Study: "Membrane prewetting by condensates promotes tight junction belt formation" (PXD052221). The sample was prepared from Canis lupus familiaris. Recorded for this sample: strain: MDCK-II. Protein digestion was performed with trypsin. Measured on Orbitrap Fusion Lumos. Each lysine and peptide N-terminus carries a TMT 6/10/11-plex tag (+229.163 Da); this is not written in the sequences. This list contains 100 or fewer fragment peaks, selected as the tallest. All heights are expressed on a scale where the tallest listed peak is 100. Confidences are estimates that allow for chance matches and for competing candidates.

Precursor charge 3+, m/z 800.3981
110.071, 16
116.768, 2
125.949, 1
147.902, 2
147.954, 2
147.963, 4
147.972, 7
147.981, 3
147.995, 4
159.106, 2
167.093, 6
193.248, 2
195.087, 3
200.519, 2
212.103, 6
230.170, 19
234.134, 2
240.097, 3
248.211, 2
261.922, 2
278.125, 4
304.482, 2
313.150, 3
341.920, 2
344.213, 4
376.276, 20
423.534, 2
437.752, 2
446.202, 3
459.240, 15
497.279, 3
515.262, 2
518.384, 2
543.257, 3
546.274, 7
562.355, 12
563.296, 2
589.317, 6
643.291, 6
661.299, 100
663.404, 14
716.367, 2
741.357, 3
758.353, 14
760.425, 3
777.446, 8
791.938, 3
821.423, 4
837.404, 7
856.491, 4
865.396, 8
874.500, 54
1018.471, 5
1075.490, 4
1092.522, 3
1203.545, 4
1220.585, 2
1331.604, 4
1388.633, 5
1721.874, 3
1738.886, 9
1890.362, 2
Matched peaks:
110.071	imm H
167.093	int GH-CO
195.087	int GH
212.103	int PN
230.170	cleaved tag
313.150	int PNT
344.213	b(1)
376.276	y(1)
437.752	y(5) 2+
446.202	int PYGQ
459.240	b(2)
497.279	y(6)-H2O 2+
543.257	int PPYGQ
546.274	b(3)
562.355	y(2)
643.291	b(4)-H2O
661.299	b(4)
663.404	y(3)
758.353	b(5)
760.425	y(4)-NH3
777.446	y(4)
821.423	y(12) 2+
856.491	y(5)-H2O
874.500	y(5)
1018.471	b(7)
1075.490	b(8)
1203.545	b(9)
1331.604	b(10)
1388.633	b(11)
1721.874	y(13)-NH3
1738.886	y(13)
Possible peptides:
- NDSDPPYGQQGHPNTWK, 99%
Modifications: only the fixed ones
Calculated mass: 2398.1708 Da
Protein match: LIM domain containing preferred translocation partner in lipoma (LPP, A0A8C0NRL7)
Location: 314-330
Species: Canis lupus